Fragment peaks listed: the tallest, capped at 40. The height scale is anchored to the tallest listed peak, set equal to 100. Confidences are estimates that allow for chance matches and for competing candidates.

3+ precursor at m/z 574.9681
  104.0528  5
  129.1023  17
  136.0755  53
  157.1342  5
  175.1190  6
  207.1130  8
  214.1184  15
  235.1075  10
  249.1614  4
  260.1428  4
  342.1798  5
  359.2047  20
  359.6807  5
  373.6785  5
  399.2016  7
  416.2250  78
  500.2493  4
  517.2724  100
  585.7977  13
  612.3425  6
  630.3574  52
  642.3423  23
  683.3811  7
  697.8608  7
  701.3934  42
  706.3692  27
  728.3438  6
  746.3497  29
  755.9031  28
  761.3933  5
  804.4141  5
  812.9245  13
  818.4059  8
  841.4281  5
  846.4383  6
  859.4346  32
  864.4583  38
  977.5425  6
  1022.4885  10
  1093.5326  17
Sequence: MKEGQTAIYALTGPSR, probability 98%
Formula: C74H123N21O24S; Monoisotopic mass: 1721.8771 Da; Precursor error: +3.1 ppm; Intensity explained: 76%; Backbone bonds with an ion: 9 of 15; Taxon: Akkermansia muciniphila; Measured neutral mass: 1721.882 Da; Order not fixed by the main ion series: M1-K2, E3-A7, P14-S15
Peak annotations: 104.0528 Imm-M, 136.0755 Imm-Y, 175.1190 y1, 207.1130 YA-CO internal, 235.1075 YA internal, 260.1428 b2, 342.1798 y3-NH3, 359.2047 y3, 373.6785 b7^2, 399.2016 y4-NH3, 416.2250 y4, 500.2493 y5-NH3, 517.2724 y5, 612.3425 y6-H2O, 630.3574 y6, 683.3811 y7-H2O, 701.3934 y7, 728.3438 b7-H2O, 746.3497 b7, 841.4281 b8-H2O, 859.4346 b8, 864.4583 y8, 977.5425 y9, 1022.4885 b9, 1093.5326 b10

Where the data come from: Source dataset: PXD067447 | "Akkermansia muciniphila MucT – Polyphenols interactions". Organism(s): Akkermansia muciniphila ATCC BAA-835. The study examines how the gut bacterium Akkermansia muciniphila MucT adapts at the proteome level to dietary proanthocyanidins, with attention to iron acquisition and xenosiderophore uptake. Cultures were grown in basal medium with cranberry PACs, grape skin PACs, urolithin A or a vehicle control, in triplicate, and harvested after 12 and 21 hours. The protease used was trypsin. Recorded with HCD fragmentation (instrument: Orbitrap Exploris 480).